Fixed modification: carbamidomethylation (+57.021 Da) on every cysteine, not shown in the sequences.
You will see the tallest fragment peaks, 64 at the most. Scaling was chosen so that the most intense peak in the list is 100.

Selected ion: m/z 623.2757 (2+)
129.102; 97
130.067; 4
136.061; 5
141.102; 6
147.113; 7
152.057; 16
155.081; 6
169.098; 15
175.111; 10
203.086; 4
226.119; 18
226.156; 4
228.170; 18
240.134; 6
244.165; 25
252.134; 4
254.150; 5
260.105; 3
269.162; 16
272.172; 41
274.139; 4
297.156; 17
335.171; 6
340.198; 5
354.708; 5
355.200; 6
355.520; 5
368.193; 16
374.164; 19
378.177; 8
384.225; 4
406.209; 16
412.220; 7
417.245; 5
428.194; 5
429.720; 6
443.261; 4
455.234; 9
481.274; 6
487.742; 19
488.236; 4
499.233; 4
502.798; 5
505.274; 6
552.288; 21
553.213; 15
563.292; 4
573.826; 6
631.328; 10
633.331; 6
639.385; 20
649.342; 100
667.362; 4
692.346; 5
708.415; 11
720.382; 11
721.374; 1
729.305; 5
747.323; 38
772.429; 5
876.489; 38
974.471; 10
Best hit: GPAAMAGPGS[Phospho]PPR (65%); GPAAMAPGGS[Phospho]PPR (30%)
These differ by one swap of neighbours.
Neutral mass: 1244.537 Da
Ions assigned for the leading candidate:
155.08 → b2
226.12 → b3
240.13 → internal PAA
260.11 → internal MAG
269.16 → a4
272.17 → y2
297.16 → b4
374.16 → y7++
428.19 → b5
499.23 → b6
649.34 → y7-H3PO4
720.38 → y8-H3PO4
729.31 → y7-H2O
747.32 → y7

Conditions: Sample species: Homo sapiens. Experimental condition: strain: Nalm-6; material: leukaemia cells isolated from co-culture; health: acute lymphoblastic leukaemia; medium: RPMI 1640 with 10% FBS; extract: phosphopeptides (TiO2 enrichment). Proteins were digested with trypsin. Source instrument: Q Exactive.